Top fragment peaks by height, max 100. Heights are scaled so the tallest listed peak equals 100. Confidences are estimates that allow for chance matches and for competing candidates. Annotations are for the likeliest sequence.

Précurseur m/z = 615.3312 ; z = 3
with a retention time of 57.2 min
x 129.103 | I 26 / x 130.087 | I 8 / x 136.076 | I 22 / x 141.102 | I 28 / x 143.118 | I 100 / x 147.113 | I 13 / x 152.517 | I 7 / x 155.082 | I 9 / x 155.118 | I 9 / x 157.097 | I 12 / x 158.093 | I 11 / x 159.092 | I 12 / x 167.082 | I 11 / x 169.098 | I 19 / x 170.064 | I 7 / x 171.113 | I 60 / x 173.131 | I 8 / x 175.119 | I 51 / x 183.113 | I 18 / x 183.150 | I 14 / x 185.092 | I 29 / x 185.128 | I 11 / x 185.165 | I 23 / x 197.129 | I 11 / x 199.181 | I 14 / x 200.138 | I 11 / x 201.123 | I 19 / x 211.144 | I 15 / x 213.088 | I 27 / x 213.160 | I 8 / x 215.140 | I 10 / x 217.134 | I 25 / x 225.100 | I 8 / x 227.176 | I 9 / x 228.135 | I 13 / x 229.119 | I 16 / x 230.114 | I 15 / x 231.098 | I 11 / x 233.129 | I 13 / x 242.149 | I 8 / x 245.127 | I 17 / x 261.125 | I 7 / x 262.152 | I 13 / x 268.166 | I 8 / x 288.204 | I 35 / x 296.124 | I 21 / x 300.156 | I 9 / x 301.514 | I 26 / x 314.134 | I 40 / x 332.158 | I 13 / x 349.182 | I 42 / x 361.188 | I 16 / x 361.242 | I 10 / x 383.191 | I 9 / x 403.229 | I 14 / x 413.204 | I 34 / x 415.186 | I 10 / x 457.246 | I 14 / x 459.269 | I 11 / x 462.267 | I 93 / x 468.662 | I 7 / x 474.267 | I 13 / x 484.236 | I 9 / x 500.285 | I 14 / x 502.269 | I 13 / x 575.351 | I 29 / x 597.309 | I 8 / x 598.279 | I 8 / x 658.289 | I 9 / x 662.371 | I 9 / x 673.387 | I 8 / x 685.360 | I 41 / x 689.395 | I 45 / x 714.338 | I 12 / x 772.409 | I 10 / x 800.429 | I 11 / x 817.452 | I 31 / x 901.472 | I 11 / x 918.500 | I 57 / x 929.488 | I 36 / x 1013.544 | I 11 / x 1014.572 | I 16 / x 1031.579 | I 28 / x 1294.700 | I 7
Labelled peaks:
* 175.12 = y1
* 262.15 = y2
* 349.18 = y3
* 462.27 = y4
* 575.35 = y5
* 689.40 = y6
* 817.45 = y7
* 918.50 = y8
* 1031.58 = y9
* 171.11 = b2
* 300.16 = b3
* 714.34 = b7
* 158.09 = y1-NH3
* 245.13 = y2-NH3
* 332.16 = y3-NH3
* 800.43 = y7-NH3
* 901.47 = y8-NH3
* 383.19 = b4-H2O
* 143.12 = a2
* 157.10 = int. PS-CO
* 167.08 = int. PS-H2O
* 183.11 = int. LS-H2O
* 185.09 = int. PS
* 185.17 = int. VL-CO
* 197.13 = int. LT-H2O
* 199.18 = int. IL-CO
* 200.14 = int. NI-CO
* 201.12 = int. LS
* 213.09 = int. ET-H2O
* 213.16 = int. VL
* 215.14 = int. LT
* 227.18 = int. IL
* 228.14 = int. NI
* 229.12 = int. VE
* 230.11 = int. TQ
* 231.10 = int. ET
* 296.12 = int. PSE-H2O
* 314.13 = int. PSE
* 413.20 = int. PSEV
* 415.19 = int. ETPS
Ranking:
1. AVETPSEVLTQNILSSR: 99%
PTMs: none | Calculated mass: 1842.9687 Da | Error: +1.7 ppm | Observed mass: 1842.972 Da | Order not fixed by the main ion series: A1-V2, T4-E7

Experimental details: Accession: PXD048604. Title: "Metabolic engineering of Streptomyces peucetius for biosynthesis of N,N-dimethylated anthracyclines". The sample was sourced from Streptomyces peucetius subsp. caesius. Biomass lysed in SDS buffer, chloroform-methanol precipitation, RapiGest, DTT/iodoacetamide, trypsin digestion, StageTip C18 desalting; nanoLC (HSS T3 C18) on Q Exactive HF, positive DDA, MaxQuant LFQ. Peptides were produced with trypsin as the protease. Recorded with HCD fragmentation (instrument: Q Exactive HF).